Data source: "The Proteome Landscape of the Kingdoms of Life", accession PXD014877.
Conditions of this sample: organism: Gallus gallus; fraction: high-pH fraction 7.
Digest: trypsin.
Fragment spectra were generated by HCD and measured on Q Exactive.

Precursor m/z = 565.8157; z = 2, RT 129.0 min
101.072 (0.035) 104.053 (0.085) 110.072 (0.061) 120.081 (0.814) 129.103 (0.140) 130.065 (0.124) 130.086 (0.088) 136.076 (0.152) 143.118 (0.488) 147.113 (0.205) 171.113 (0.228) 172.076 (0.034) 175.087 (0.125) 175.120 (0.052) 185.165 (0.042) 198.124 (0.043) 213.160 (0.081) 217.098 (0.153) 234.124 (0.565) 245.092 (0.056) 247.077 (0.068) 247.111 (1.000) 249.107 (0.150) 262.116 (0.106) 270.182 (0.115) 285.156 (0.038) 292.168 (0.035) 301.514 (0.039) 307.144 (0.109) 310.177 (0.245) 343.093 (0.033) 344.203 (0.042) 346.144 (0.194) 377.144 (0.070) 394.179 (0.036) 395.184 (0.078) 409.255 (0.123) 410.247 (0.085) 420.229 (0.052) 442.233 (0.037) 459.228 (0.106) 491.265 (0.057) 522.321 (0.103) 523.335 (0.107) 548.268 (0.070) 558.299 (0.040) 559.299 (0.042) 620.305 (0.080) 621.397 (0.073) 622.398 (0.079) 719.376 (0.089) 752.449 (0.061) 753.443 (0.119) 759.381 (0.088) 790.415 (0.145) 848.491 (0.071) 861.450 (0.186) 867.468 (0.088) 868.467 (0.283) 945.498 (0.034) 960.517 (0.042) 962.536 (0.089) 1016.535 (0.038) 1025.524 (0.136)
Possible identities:
1. GLVAAVEALC[Carbamidomethyl]K, 0.99
PTMs: carbamidomethylation on C10; Error: +0.3 ppm; Explained intensity: 24%; Bond coverage: 9 of 10; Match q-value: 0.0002; Protein's organism: Gallus gallus; Specificity: one end was not made by the enzyme; Order not fixed by the main ion series: G1-L2
Fragment assignments: a2 = 143.118 | b2 = 171.113 | y1 = 147.113 | y8 = 861.450 | y7 = 790.415 | y1-H2O = 129.103 | b3 = 270.182 | y2 = 307.144 | y6 = 719.376 | y1-NH3 = 130.086 | y5 = 620.305 | y4 = 491.265 | y3 = 420.229 | y9 = 960.517